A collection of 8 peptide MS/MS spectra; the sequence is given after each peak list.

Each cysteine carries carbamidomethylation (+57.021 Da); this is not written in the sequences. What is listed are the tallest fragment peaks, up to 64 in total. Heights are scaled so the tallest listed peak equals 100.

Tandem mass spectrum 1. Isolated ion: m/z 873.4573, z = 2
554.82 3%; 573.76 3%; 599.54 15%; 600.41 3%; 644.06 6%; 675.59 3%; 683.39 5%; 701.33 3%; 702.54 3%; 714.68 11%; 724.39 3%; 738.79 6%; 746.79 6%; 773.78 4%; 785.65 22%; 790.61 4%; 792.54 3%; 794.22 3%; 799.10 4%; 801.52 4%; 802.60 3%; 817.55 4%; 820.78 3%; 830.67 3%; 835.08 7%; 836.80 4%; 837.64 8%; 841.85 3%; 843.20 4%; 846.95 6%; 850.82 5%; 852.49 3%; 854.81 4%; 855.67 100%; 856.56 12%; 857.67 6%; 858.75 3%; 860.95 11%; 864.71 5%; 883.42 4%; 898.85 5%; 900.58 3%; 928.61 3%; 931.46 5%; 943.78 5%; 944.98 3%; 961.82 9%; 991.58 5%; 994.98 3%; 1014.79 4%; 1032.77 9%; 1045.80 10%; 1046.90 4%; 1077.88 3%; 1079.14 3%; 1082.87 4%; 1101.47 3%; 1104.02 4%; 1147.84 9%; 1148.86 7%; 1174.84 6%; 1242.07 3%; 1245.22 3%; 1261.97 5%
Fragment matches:
599.54  y6
600.41  y6 iso1
714.68  y7
785.65  y8
830.67  b9-H2O
943.78  b10-H2O
944.98  b10-H2O iso1
961.82  b10
1014.79  b11-H2O
1032.77  b11
1045.80  y10
1046.90  y10 iso1
1147.84  b12
1148.86  b12 iso1
1174.84  y11
1261.97  y12
Assignment: VGVTGASEFLADPNAGLK (0.90)
Monoisotopic mass: 1744.8996 Da

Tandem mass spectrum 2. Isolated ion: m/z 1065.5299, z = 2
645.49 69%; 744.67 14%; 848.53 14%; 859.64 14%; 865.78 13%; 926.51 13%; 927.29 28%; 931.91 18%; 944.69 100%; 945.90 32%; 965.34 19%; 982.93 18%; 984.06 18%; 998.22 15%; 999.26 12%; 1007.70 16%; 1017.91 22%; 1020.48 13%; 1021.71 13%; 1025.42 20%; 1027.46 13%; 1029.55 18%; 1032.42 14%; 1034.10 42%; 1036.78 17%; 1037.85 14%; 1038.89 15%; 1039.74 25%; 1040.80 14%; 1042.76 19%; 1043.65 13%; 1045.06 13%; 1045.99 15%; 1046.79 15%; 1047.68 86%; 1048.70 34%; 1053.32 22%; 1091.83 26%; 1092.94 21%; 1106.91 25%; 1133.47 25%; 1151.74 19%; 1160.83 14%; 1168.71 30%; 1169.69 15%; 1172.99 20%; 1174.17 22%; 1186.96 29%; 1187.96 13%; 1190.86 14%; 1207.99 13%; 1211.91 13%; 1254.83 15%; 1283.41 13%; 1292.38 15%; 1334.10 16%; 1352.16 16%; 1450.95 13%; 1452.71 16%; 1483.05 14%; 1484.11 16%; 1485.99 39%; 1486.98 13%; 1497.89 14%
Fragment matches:
645.49  y5
744.67  b7-H2O
859.64  b8-NH3
944.69  y8
1021.71  b9-H2O
1039.74  b9
1040.80  b9 iso1
1091.83  y9
1092.94  y9 iso1
1168.71  b10-H2O
1169.69  b10-H2O iso1
1186.96  b10
1187.96  b10 iso1
1254.83  y10
1485.99  b13
1486.98  b13 iso1
1497.89  y12
Assignment: SVSLFVENYFPTTPFEPR (0.90)
Monoisotopic mass: 2129.0470 Da

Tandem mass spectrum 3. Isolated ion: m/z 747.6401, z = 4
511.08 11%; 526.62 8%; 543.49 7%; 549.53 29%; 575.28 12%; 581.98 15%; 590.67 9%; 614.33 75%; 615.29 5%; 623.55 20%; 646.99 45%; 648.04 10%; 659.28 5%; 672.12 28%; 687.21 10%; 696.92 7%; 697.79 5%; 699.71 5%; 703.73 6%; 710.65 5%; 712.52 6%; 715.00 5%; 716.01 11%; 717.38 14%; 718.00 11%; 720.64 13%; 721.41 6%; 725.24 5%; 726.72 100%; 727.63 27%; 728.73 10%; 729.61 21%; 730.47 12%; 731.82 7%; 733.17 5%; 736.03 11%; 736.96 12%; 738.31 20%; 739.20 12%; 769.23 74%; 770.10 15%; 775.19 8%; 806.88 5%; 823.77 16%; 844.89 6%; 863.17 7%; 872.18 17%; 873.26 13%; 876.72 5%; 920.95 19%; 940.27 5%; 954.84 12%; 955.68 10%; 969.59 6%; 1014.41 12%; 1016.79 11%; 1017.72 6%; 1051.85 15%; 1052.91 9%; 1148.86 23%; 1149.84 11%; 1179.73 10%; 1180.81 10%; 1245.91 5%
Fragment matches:
526.62  y10²⁺
575.28  y11²⁺
581.98  b16³⁺
614.33  b17³⁺
623.55  y12²⁺
672.12  y13²⁺
710.65  y7-H2O
720.64  y14²⁺
726.72  b13²⁺
769.23  y15²⁺
775.19  b14²⁺
823.77  b15²⁺
863.17  b16-H2O²⁺
872.18  b16²⁺
920.95  b17²⁺
954.84  y9
1051.85  y10
1052.91  y10 iso1
1148.86  y11
1149.84  y11 iso1
1245.91  y12
Assignment: RPNFDRPGDTPPTPPPPPPPEPLSGQVK (0.90)
Monoisotopic mass: 2986.5301 Da

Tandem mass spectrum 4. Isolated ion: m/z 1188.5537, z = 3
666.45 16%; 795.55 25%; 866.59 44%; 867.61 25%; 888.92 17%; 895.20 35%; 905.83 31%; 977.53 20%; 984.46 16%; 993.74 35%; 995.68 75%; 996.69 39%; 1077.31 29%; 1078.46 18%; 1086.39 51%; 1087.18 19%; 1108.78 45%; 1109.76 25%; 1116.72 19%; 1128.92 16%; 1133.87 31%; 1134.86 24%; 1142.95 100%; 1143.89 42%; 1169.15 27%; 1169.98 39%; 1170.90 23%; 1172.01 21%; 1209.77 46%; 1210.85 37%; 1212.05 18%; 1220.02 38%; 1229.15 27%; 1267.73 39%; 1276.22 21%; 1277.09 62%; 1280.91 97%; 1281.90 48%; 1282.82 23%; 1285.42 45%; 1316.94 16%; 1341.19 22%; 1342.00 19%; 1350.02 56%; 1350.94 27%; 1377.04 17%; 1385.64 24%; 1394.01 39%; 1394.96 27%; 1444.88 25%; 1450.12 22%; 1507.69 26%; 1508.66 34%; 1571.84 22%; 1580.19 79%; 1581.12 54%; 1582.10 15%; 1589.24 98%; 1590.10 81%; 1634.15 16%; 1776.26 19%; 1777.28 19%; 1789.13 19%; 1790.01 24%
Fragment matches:
666.45  y6
795.55  y7
866.59  y8
867.61  y8 iso1
888.92  y16²⁺
895.20  b18²⁺
995.68  y9
1077.31  b21-H2O²⁺
1086.39  b21²⁺
1108.78  y10
1109.76  y10 iso1
1116.72  b11
1133.87  b22-H2O²⁺
1142.95  b22²⁺
1209.77  y11
1210.85  y11 iso1
1280.91  y12
1281.90  y12 iso1
1285.42  b25²⁺
1316.94  b13
1350.02  b26²⁺
1385.64  b27²⁺
1394.01  y13
1394.96  y13 iso1
1444.88  b14
1450.12  b28²⁺
1776.26  y16
1777.28  y16 iso1
1789.13  b18
1790.01  b18 iso1
Assignment: TDLTGGEGHFTAEQGADTPVWLATLEAEDYPSGK (0.90)
Monoisotopic mass: 3562.6376 Da

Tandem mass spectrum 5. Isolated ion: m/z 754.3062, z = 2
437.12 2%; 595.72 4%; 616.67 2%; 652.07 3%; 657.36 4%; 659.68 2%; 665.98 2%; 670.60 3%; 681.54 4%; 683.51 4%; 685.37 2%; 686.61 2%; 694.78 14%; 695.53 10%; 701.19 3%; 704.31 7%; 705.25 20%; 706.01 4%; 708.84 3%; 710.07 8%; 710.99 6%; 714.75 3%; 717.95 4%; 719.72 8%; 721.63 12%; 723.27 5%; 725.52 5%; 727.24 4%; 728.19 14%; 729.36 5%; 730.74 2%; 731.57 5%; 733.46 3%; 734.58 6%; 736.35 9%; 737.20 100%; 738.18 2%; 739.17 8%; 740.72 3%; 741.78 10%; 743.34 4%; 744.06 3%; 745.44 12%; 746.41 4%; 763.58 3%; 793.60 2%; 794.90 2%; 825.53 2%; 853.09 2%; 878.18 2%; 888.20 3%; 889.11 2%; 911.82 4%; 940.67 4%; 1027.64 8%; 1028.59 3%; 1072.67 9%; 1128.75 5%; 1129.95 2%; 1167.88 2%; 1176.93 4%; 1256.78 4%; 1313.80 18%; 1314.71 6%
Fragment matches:
683.51  b8
745.44  prec-H2O²⁺
825.53  y7
940.67  y8
1027.64  y9
1028.59  y9 iso1
1128.75  y10
1129.95  y10 iso1
1256.78  y12
1313.80  y13
1314.71  y13 iso1
Assignment: GHGGATSDDDFDASR (0.90)
Monoisotopic mass: 1506.5971 Da

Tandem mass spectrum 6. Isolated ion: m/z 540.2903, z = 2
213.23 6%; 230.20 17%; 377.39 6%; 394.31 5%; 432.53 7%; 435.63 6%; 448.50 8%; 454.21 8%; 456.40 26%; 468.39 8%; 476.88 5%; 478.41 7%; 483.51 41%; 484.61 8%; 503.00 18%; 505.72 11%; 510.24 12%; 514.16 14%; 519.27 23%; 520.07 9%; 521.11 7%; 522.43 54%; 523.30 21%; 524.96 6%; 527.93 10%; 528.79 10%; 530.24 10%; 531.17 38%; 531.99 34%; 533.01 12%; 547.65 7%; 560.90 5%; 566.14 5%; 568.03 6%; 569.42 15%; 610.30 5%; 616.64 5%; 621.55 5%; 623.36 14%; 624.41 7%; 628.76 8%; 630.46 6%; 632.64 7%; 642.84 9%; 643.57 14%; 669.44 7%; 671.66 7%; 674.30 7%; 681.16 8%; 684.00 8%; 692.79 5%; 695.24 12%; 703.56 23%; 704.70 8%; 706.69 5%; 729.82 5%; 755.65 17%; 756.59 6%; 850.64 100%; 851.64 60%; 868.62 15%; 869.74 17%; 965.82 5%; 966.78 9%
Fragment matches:
213.23  b2-NH3
230.20  b2
377.39  b3
432.53  y4
448.50  b4
519.27  y5
531.17  prec-H2O²⁺
630.46  b6-H2O
632.64  y6
703.56  y7
704.70  y7 iso1
850.64  y8
851.64  y8 iso1
Assignment: TQFALSIDGK (0.98)
Monoisotopic mass: 1078.5659 Da

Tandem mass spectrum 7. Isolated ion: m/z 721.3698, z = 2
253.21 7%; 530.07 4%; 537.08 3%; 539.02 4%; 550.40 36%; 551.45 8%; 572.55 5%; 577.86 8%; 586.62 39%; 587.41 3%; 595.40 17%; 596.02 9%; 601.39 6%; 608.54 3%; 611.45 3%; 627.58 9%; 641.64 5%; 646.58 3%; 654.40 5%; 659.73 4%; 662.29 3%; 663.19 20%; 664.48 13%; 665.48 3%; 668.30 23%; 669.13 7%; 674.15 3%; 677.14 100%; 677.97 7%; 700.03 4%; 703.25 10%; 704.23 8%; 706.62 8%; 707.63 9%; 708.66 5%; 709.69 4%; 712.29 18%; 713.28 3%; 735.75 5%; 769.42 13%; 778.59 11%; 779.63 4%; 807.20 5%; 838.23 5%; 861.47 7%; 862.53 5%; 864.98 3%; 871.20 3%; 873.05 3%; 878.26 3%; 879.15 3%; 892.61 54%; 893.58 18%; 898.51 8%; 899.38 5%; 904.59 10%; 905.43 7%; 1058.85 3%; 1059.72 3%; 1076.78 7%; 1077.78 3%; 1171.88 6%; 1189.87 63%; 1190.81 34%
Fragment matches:
253.21  y2
550.40  y5
551.45  y5 iso1
586.62  b11-H2O²⁺
595.40  b11²⁺
608.54  b5
646.58  y6-H2O
663.19  y12-H2O²⁺
664.48  y6
665.48  y6 iso1
677.14  b12²⁺
707.63  b6
708.66  b6 iso1
712.29  prec-H2O²⁺
778.59  b7
779.63  b7 iso1
892.61  b8
893.58  b8 iso1
1059.72  b10-NH3
1076.78  b10
1077.78  b10 iso1
1189.87  b11
1190.81  b11 iso1
Assignment: VEEHLVANPSLYA (0.99)
Monoisotopic mass: 1440.7249 Da

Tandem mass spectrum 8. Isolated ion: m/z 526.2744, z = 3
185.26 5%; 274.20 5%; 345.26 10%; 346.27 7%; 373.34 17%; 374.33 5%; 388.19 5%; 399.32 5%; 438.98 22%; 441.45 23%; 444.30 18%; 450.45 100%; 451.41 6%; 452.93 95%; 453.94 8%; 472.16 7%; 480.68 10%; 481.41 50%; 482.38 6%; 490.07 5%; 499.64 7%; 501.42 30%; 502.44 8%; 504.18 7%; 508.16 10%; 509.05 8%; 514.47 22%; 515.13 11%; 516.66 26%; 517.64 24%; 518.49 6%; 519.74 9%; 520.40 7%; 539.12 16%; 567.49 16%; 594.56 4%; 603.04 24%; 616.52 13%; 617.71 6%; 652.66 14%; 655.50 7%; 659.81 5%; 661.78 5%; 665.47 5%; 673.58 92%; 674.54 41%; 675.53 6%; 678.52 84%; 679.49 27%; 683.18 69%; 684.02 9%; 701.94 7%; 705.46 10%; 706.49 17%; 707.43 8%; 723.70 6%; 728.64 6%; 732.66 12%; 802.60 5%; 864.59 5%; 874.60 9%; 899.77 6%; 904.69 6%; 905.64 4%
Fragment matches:
185.26  a2
274.20  y2
373.34  y3
374.33  y3 iso1
441.45  y9-H2O²⁺
444.30  y4
450.45  y9²⁺
452.93  b8²⁺
481.41  b9²⁺
501.42  y5
502.44  y5 iso1
514.47  y10²⁺
539.12  b10²⁺
567.49  b11²⁺
603.04  b12²⁺
616.52  y6
617.71  y6 iso1
652.66  b13²⁺
673.58  y7
674.54  y7 iso1
678.52  b6
679.49  b6 iso1
683.18  y13²⁺
701.94  b14²⁺
732.66  y14²⁺
802.60  y8
899.77  y9
904.69  b8
905.64  b8 iso1
Assignment: IVAHEQPEGDGAVVR (0.99)
Monoisotopic mass: 1575.8005 Da

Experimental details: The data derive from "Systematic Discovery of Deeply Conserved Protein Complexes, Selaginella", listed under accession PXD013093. Material from Selaginella moellendorffii was analysed. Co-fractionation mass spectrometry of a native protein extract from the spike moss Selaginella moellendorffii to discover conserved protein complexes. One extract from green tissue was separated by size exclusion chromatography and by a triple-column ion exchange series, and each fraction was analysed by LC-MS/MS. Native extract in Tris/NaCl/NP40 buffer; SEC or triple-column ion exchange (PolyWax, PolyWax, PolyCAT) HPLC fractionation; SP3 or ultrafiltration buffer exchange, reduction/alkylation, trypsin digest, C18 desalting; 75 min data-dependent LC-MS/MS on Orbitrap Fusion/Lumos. Proteins were digested with trypsin. The spectra were recorded on Orbitrap Fusion Lumos. Fragment tolerance: 0.5 m/z.